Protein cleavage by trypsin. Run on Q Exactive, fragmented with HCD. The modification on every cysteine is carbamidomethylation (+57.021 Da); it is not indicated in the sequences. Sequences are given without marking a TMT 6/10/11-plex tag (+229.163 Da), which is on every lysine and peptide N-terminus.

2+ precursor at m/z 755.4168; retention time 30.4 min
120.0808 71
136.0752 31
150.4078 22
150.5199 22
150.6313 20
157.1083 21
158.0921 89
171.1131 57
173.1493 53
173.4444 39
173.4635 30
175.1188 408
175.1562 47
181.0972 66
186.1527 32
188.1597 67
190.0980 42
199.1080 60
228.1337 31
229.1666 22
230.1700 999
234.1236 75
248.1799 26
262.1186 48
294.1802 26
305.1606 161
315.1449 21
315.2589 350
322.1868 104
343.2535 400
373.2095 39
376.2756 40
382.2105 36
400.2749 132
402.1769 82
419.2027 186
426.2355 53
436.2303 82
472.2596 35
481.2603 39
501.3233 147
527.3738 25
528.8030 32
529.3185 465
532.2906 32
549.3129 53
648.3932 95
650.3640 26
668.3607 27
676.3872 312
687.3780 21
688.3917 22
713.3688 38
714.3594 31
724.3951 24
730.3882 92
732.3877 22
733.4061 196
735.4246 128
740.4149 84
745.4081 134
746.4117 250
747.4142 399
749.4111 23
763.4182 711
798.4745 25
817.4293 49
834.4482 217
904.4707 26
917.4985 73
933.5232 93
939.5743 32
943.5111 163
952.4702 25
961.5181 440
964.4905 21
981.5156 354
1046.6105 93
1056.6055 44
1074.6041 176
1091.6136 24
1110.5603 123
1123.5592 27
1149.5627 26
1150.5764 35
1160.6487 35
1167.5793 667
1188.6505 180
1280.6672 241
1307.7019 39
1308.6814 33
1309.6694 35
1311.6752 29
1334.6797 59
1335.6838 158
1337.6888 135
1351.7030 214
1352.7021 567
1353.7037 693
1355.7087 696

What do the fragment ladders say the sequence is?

Precursor: m/z 755.4168; charge: 2+; neutral mass: 1508.819 Da.

y series, reading in from the C-terminus, initial value water plus a proton (19.018):
y1 175.1188: +156.1010 = R
y2 322.1868: +147.0680 = F
y3 436.2303: +114.0435 = N
y4 549.3129: +113.0826 = L/I
y5 650.3640: +101.0511 = T
y6 747.4142: +97.0502 = P
y7 834.4482: +87.0340 = S
y8 981.5156: +147.0674 = F
y9 1110.5603: +129.0447 = E
y10 1167.5793: +57.0190 = G
From the final y ion to the whole peptide (MH+): 342.25 = L/I with the terminal +229.16

For the b series, read from the N-terminus and start from a proton (1.007):
b1 343.2535: +342.2462 = L/I with the terminal +229.16
b2 400.2749: +57.0214 = G
b3 529.3185: +129.0436 = E
b4 676.3872: +147.0687 = F
b5 763.4182: +87.0310 = S
b7 961.5181: +198.0999 = a gap that may be P + T (this step gives no order)
b8 1074.6041: +113.0860 = L/I
b9 1188.6505: +114.0464 = N
From the end of the b ladder to the whole peptide (MH+, less water): 303.17 = a gap that may be F + R (this step gives no order)

matched_peptide = LGEFSPTINFR; calculated_mass = 1508.819 Da. Caveat: nothing in these steps tells L from I.

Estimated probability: 0.99
Annotated peaks: immonium F 120.08, y1-H2O 157.11, y1-NH3 158.09, internal PT-CO 171.11, y1 175.12, internal PT-H2O 181.10, internal PT 199.11, internal IN 228.13, cleaved tag 230.17, internal NF-CO 234.12, internal NF 262.12, y2-NH3 305.16, a1 315.26, y2 322.19, b1 343.25, b2 400.27, y3-NH3 419.20, internal PTIN 426.24, y3 436.23, a3 501.32, b3 529.32, y4-NH3 532.29, y4 549.31, a4 648.39, y5 650.36, b4 676.39, y6-NH3 730.39, a5 735.42, b5-H2O 745.41, precursor-H2O++ 746.41, y6 747.41, b5 763.42, y7 834.45, a7 933.52, b7-H2O 943.51, b7 961.52, y8-NH3 964.49, y8 981.52, a8 1046.61, b8 1074.60, y9 1110.56, y10-H2O 1149.56, a9 1160.65, y10 1167.58, b9 1188.65